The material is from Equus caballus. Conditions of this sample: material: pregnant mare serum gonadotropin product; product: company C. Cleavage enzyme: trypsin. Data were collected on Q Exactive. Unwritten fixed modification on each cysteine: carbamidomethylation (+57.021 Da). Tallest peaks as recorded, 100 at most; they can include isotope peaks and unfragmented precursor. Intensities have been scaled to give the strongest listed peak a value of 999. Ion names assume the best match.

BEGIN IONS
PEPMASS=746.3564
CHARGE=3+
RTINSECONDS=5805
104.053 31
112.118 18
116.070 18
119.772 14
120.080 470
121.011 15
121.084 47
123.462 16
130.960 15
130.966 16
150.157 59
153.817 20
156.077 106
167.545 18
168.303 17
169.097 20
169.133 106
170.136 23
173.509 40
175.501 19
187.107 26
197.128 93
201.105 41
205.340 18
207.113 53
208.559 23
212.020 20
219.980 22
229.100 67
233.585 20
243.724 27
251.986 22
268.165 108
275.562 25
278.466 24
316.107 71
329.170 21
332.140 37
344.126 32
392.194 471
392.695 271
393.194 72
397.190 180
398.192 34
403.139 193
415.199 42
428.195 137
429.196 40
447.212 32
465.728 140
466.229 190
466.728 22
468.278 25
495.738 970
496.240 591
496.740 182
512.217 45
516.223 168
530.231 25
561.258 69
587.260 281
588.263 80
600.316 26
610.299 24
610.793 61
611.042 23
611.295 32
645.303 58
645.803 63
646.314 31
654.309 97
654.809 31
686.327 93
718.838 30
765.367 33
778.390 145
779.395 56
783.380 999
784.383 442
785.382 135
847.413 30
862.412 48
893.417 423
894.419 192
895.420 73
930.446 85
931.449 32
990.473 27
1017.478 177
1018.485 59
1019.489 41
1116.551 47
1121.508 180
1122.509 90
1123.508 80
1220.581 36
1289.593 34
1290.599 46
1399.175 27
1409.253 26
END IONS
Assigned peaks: Imm-M at 104.053, Imm-F at 120.080, Imm-F iso1 at 121.084, y1 at 156.077, VS-H2O internal at 169.097, PV-CO internal at 169.133, PV-CO internal iso1 at 170.136, VS internal at 187.107, PV internal at 197.128, PM-CO internal at 201.105, PM internal at 229.100, b3 at 268.165, y2 at 316.107, DPM internal at 344.126, y7++ at 392.194, y7++ iso1 at 392.695, y7++ iso2 at 393.194, y3 at 403.139, PMVS internal at 415.199, b4 at 428.195, b4 iso1 at 429.196, y8++ at 465.728, PPGVD internal at 466.229, PVALS internal at 468.278, y4 at 516.223, y5 at 587.260, y5 iso1 at 588.263, y6 at 686.327, y7-H2O at 765.367, b8 at 778.390, b8 iso1 at 779.395, y7 at 783.380, y7 iso1 at 784.383, y7 iso2 at 785.382, b9 at 893.417, b9 iso1 at 894.419, b9 iso2 at 895.420, y8 at 930.446, y8 iso1 at 931.449, b10 at 990.473, y9 at 1017.478, y9 iso1 at 1018.485, y9 iso2 at 1019.489, y10 at 1116.551, b11 at 1121.508, b11 iso1 at 1122.509, b11 iso2 at 1123.508, b12 at 1220.581, b13-H2O at 1289.593, b13-H2O iso1 at 1290.599
Proposed sequence: LPGCPPGVDPMVSFPVALSCH - 0.98
Mods: only the fixed ones
Calculated monoisotopic mass: 2236.0479 Da
Error: -0.2 ppm
Neutral mass: 2236.047 Da
Specificity: one end was not made by the enzyme